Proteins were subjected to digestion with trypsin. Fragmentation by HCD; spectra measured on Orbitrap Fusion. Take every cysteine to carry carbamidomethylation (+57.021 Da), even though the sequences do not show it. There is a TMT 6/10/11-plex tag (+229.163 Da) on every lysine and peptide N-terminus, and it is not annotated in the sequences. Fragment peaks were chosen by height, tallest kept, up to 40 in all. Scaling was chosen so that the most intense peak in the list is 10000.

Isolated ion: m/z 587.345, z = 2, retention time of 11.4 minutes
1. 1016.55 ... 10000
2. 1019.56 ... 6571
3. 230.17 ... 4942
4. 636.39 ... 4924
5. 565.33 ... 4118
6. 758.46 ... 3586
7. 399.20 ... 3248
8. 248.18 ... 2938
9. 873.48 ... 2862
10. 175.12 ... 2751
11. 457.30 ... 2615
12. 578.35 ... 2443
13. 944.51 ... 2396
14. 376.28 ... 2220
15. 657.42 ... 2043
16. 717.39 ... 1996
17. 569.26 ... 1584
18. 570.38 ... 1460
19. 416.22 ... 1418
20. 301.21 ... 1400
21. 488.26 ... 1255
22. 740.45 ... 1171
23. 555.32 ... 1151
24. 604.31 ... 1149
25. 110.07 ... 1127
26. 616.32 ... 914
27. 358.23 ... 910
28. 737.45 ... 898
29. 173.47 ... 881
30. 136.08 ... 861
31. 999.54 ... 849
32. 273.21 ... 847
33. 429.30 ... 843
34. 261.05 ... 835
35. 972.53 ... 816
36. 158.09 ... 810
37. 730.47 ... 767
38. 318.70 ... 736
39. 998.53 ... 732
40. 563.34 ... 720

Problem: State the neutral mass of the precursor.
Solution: 1172.675 Da, where the mass equals 2 times (m/z − 1.00728).

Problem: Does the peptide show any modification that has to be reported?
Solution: Modifications to report: none.

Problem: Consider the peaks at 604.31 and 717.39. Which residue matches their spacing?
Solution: gap=113.08; residue=leucine or isoleucine (L/I); residue mass=113.08

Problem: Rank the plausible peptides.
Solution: AGVISTPGSR, probability 99%

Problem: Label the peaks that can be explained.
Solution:
y1-NH3 158.09
y1 175.12
intact tag 230.17
a1 273.21
b1 301.21
b2 358.23
y4-NH3 399.20
y4 416.22
a3 429.30
b3 457.30
b4 570.38
p-H2O++ 578.35
y6 604.31
b5 657.42
y7 717.39
a6 730.47
b6-H2O 740.45
b6 758.46
y9 873.48